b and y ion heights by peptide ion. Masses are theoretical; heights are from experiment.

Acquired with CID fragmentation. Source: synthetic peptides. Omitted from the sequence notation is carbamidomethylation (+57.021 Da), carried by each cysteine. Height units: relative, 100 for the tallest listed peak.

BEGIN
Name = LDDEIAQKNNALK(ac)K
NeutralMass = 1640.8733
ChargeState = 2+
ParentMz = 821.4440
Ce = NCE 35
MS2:
1. 317.218 (23) (y2)
2. 344.145 (8) (b3)
3. 429.264 (5) (y7++)
4. 430.302 (10) (y3)
5. 457.235 (1) (b8++)
6. 473.188 (26) (b4)
7. 493.293 (1) (y8++)
8. 501.340 (10) (y4)
9. 514.256 (1) (b9++)
10. 528.812 (8) (y9++)
11. 585.354 (22) (y10++)
12. 586.272 (11) (b5)
13. 606.796 (2) (b11++)
14. 615.382 (11) (y5)
15. 649.875 (42) (y11++)
16. 657.309 (9) (b6)
17. 707.388 (100) (y12++)
18. 729.425 (49) (y6)
19. 748.391 (5) (b13++)
20. 764.902 (10) (y13++)
21. 785.368 (13) (b7)
22. 857.520 (41) (y7)
23. 913.463 (6) (b8)
24. 985.579 (29) (y8)
25. 1027.505 (6) (b9)
26. 1056.616 (75) (y9)
27. 1141.548 (7) (b10)
28. 1169.700 (12) (y10)
29. 1212.585 (11) (b11)
30. 1298.743 (1) (y11)
31. 1325.670 (16) (b12)
32. 1495.775 (8) (b13)
END

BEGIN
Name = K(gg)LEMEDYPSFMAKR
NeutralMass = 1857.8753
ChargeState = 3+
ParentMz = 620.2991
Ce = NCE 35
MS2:
1. 303.214 (3) (y2)
2. 326.684 (4) (y5++)
3. 356.229 (14) (b2)
4. 370.200 (5) (y6++)
5. 373.181 (1) (b5++)
6. 374.251 (9) (y3)
7. 418.726 (50) (y7++)
8. 430.695 (2) (b6++)
9. 485.272 (13) (b3)
10. 500.258 (100) (y8++)
11. 505.292 (18) (y4)
12. 512.226 (3) (b7++)
13. 557.771 (12) (y9++)
14. 604.269 (3) (b9++)
15. 652.360 (19) (y5)
16. 677.803 (2) (b10++)
17. 687.813 (35) (y11++)
18. 739.392 (27) (y6)
19. 743.323 (33) (b11++)
20. 745.355 (8) (b5)
21. 752.334 (88) (y12++)
22. 778.842 (2) (b12++)
23. 808.876 (20) (y13++)
24. 836.445 (47) (y7)
25. 842.889 (3) (b13++)
26. 860.382 (46) (b6)
27. 999.508 (5) (y8)
28. 1023.445 (24) (b7)
29. 1114.535 (2) (y9)
30. 1207.530 (1) (b9)
END

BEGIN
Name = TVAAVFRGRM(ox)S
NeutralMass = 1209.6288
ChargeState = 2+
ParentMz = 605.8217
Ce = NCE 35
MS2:
1. 201.123 (22) (b2)
2. 253.085 (4) (y2)
3. 272.160 (22) (b3)
4. 343.198 (15) (b4)
5. 385.192 (16) (y6++)
6. 401.732 (4) (b8++)
7. 434.727 (3) (y7++)
8. 442.266 (9) (b5)
9. 466.208 (32) (y4)
10. 470.245 (6) (y8++)
11. 479.783 (100) (b9++)
12. 505.764 (10) (y9++)
13. 553.300 (81) (b10++)
14. 555.298 (7) (y10++)
15. 589.334 (7) (b6)
16. 622.309 (3) (y5)
17. 745.436 (19) (b7)
18. 769.377 (4) (y6)
19. 802.457 (3) (b8)
20. 868.446 (1) (y7)
21. 958.558 (6) (b9)
22. 1010.520 (3) (y9)
END

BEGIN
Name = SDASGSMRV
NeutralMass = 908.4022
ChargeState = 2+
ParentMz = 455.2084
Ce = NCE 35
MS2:
1. 203.066 (41) (b2)
2. 274.187 (43) (y2)
3. 275.144 (5) (y5++)
4. 354.179 (23) (y7++)
5. 361.135 (30) (b4)
6. 396.669 (34) (b8++)
7. 405.228 (21) (y3)
8. 411.692 (4) (y8++)
9. 418.157 (9) (b5)
10. 492.260 (23) (y4)
11. 505.189 (6) (b6)
12. 549.281 (100) (y5)
13. 636.229 (76) (b7)
14. 707.350 (65) (y7)
15. 792.331 (15) (b8)
16. 822.377 (1) (y8)
END

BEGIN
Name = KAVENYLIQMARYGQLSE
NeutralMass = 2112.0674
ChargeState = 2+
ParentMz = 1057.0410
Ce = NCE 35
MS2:
1. 348.177 (2) (y3)
2. 428.250 (5) (b4)
3. 476.235 (2) (y4)
4. 527.753 (2) (y9++)
5. 533.257 (3) (y5)
6. 542.293 (6) (b5)
7. 591.782 (2) (y10++)
8. 631.334 (1) (b11++)
9. 696.320 (14) (y6)
10. 705.357 (12) (b6)
11. 709.385 (7) (b12++)
12. 786.398 (2) (y13++)
13. 790.916 (10) (b13++)
14. 818.441 (26) (b7)
15. 819.427 (16) (b14++)
16. 843.419 (2) (y14++)
17. 852.421 (64) (y7)
18. 883.456 (65) (b15++)
19. 907.941 (5) (y15++)
20. 923.458 (60) (y8)
21. 931.525 (77) (b8)
22. 939.998 (96) (b16++)
23. 957.475 (4) (y16++)
24. 983.514 (80) (b17++)
25. 992.993 (17) (y17++)
26. 1059.583 (2) (b9)
27. 1182.557 (100) (y10)
28. 1190.624 (22) (b10)
29. 1261.661 (27) (b11)
30. 1295.641 (90) (y11)
31. 1408.725 (55) (y12)
32. 1417.762 (49) (b12)
33. 1571.789 (23) (y13)
34. 1580.825 (17) (b13)
35. 1637.847 (11) (b14)
36. 1685.832 (30) (y14)
37. 1765.905 (3) (b15)
38. 1814.874 (13) (y15)
39. 1913.943 (4) (y16)
40. 1984.980 (4) (y17)
END

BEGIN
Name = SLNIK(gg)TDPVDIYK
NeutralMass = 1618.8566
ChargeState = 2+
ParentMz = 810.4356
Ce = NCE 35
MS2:
1. 310.176 (15) (y2)
2. 315.166 (16) (b3)
3. 423.260 (13) (y3)
4. 425.221 (2) (y7++)
5. 428.250 (15) (b4)
6. 443.735 (1) (b7++)
7. 538.287 (15) (y4)
8. 541.796 (1) (b9++)
9. 596.814 (19) (y9++)
10. 599.309 (1) (b10++)
11. 637.356 (2) (y5)
12. 653.356 (43) (y10++)
13. 655.851 (3) (b11++)
14. 670.388 (30) (b5)
15. 710.378 (64) (y11++)
16. 734.408 (97) (y6)
17. 737.383 (2) (b12++)
18. 766.920 (4) (y12++)
19. 771.436 (15) (b6)
20. 849.435 (39) (y7)
21. 886.463 (37) (b7)
22. 950.483 (100) (y8)
23. 1082.584 (10) (b9)
24. 1192.621 (67) (y9)
25. 1197.611 (11) (b10)
26. 1305.705 (11) (y10)
27. 1310.695 (20) (b11)
28. 1419.748 (3) (y11)
29. 1473.758 (10) (b12)
END

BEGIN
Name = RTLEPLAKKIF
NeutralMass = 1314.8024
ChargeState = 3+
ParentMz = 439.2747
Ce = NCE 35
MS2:
1. 129.582 (5) (b2++)
2. 166.086 (13) (y1)
3. 250.645 (2) (b4++)
4. 258.156 (1) (b2)
5. 279.170 (3) (y2)
6. 299.171 (7) (b5++)
7. 303.702 (8) (y5++)
8. 355.713 (2) (b6++)
9. 360.244 (2) (y6++)
10. 371.240 (15) (b3)
11. 391.232 (2) (b7++)
12. 407.265 (6) (y3)
13. 408.771 (92) (y7++)
14. 473.292 (1) (y8++)
15. 500.283 (100) (b4)
16. 519.327 (14) (b9++)
17. 529.834 (1) (y9++)
18. 535.360 (11) (y4)
19. 575.869 (32) (b10++)
20. 580.358 (2) (y10++)
21. 597.336 (10) (b5)
22. 606.397 (29) (y5)
23. 710.420 (7) (b6)
24. 719.481 (4) (y6)
25. 781.457 (5) (b7)
26. 816.534 (4) (y7)
27. 909.552 (4) (b8)
END

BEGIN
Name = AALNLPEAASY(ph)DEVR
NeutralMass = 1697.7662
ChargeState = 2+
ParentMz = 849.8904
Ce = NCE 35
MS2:
1. 274.187 (1) (y2)
2. 370.208 (7) (b4)
3. 403.230 (2) (y3)
4. 483.293 (17) (b5)
5. 518.257 (2) (y4)
6. 608.748 (8) (y10++)
7. 665.290 (5) (y11++)
8. 709.388 (2) (b7)
9. 722.311 (9) (y12++)
10. 761.287 (5) (y5)
11. 778.853 (10) (y13++)
12. 780.425 (5) (b8)
13. 814.372 (1) (y14++)
14. 919.356 (12) (y7)
15. 938.494 (2) (b10)
16. 990.393 (8) (y8)
17. 1119.435 (2) (y9)
18. 1181.524 (1) (b11)
19. 1216.488 (100) (y10)
20. 1329.572 (7) (y11)
21. 1425.593 (1) (b13)
22. 1443.615 (2) (y12)
23. 1524.662 (2) (b14)
END

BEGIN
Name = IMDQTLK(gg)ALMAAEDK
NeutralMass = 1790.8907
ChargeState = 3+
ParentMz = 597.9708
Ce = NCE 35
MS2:
1. 245.132 (6) (b2)
2. 262.140 (4) (y2)
3. 332.652 (3) (y6++)
4. 360.159 (2) (b3)
5. 389.194 (3) (y7++)
6. 391.182 (3) (y3)
7. 462.219 (13) (y4)
8. 472.747 (2) (b7++)
9. 488.217 (4) (b4)
10. 508.266 (4) (b8++)
11. 533.257 (27) (y5)
12. 545.782 (15) (y9++)
13. 564.808 (7) (b9++)
14. 589.265 (9) (b5)
15. 630.328 (4) (b10++)
16. 652.848 (5) (y11++)
17. 664.297 (45) (y6)
18. 665.846 (4) (b11++)
19. 701.365 (2) (b12++)
20. 702.349 (19) (b6)
21. 716.877 (3) (y12++)
22. 765.886 (10) (b13++)
23. 774.390 (100) (y13++)
24. 777.381 (14) (y7)
25. 823.400 (2) (b14++)
26. 839.911 (17) (y14++)
27. 848.418 (12) (y8)
28. 944.487 (2) (b7)
29. 1015.524 (5) (b8)
30. 1090.556 (1) (y9)
31. 1128.608 (2) (b9)
END

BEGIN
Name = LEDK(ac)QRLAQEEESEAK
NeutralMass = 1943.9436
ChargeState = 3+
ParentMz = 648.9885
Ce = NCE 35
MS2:
1. 218.150 (3) (y2)
2. 243.134 (6) (b2)
3. 358.161 (1) (b3)
4. 406.717 (4) (b6++)
5. 434.225 (4) (y4)
6. 463.259 (5) (b7++)
7. 475.209 (2) (y8++)
8. 498.777 (7) (b8++)
9. 510.728 (1) (y9++)
10. 528.266 (3) (b4)
11. 563.267 (11) (y5)
12. 627.328 (6) (b10++)
13. 692.310 (10) (y6)
14. 709.350 (12) (y12++)
15. 756.370 (3) (b12++)
16. 794.402 (11) (y13++)
17. 799.886 (1) (b13++)
18. 812.426 (2) (b6)
19. 821.352 (11) (y7)
20. 851.916 (100) (y14++)
21. 864.408 (4) (b14++)
22. 899.926 (1) (b15++)
23. 916.437 (17) (y15++)
24. 925.510 (2) (b7)
25. 949.411 (9) (y8)
26. 996.547 (4) (b8)
27. 1020.448 (6) (y9)
28. 1124.606 (1) (b9)
29. 1133.532 (1) (y10)
END

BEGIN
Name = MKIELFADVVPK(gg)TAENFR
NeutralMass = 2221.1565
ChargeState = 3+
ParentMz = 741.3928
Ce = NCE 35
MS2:
1. 260.143 (2) (b2)
2. 373.227 (1) (b3)
3. 436.230 (3) (y3)
4. 474.747 (2) (b8++)
5. 490.251 (1) (y7++)
6. 502.269 (1) (b4)
7. 524.281 (3) (b9++)
8. 538.778 (100) (y8++)
9. 565.273 (3) (y4)
10. 588.312 (10) (y9++)
11. 615.353 (3) (b5)
12. 636.310 (4) (y5)
13. 637.846 (2) (y10++)
14. 695.360 (2) (y11++)
15. 730.878 (1) (y12++)
16. 762.422 (2) (b6)
17. 804.412 (4) (y13++)
18. 829.453 (2) (b14++)
19. 833.459 (2) (b7)
20. 860.954 (4) (y14++)
21. 893.974 (2) (b15++)
22. 925.476 (4) (y15++)
23. 948.486 (4) (b8)
24. 979.496 (1) (y7)
25. 982.018 (7) (y16++)
26. 1046.065 (1) (y17++)
27. 1047.554 (12) (b9)
28. 1076.548 (27) (y8)
29. 1146.623 (32) (b10)
30. 1175.617 (2) (y9)
END